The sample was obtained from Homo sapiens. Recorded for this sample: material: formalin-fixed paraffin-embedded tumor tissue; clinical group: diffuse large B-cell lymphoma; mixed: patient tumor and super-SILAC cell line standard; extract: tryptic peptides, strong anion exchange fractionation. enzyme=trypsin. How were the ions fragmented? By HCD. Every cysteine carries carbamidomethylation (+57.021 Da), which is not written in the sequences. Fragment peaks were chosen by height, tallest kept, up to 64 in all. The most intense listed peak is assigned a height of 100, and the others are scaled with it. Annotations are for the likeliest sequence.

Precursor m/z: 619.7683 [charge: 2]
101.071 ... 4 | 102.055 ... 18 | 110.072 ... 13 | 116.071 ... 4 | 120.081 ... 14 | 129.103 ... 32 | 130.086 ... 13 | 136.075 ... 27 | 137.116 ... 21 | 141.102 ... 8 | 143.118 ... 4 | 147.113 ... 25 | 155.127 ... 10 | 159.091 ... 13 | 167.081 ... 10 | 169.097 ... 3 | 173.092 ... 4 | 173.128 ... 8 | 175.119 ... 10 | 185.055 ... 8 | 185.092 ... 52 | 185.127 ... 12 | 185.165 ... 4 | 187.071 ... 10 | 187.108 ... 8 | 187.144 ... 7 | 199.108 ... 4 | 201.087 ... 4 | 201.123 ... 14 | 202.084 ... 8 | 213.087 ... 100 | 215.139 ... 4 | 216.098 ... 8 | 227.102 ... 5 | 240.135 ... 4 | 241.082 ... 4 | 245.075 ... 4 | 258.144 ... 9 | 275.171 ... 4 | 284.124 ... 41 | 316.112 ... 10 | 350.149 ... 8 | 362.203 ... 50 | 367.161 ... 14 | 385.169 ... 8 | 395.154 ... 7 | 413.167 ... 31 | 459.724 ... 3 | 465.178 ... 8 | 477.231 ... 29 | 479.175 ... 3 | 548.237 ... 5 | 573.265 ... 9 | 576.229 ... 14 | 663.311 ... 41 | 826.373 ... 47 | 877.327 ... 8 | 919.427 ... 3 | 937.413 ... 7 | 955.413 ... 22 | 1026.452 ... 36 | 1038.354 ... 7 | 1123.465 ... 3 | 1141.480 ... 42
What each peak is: 147.113 y1 +K | 275.171 y2 +Q | 362.203 y3 +S | 477.231 y4 +N[Deamidated] | 663.311 y5 +W | 826.373 y6 +Y | 955.413 y7 +E | 1026.452 y8 +A | 1141.480 y9 +D | 213.087 b2 +PD | 284.124 b3 +A | 413.167 b4 +E | 576.229 b5 +Y | 877.327 b7 +WN[Deamidated] | 129.103 y1-H2O | 130.086 y1-NH3 | 258.144 y2-NH3 | 1123.465 y9-H2O | 395.154 b4-H2O | 185.092 a2 | 385.169 a4 | 548.237 a5 | 173.092 internal AE-CO | 187.071 internal DA | 201.087 internal AE | 216.098 internal SQ | 316.112 internal DAE | 350.149 internal YW | 465.178 internal YWN[Deamidated] | 479.175 internal DAEY | 101.071 imm Q | 102.055 imm E | 136.075 imm Y | 159.091 imm W
Assignment: PDAEYWN[Deamidated]SQK [99%]
Formula: C55H75N13O20 | Mass error: -2.5 ppm | Precursor neutral mass: 1237.522 Da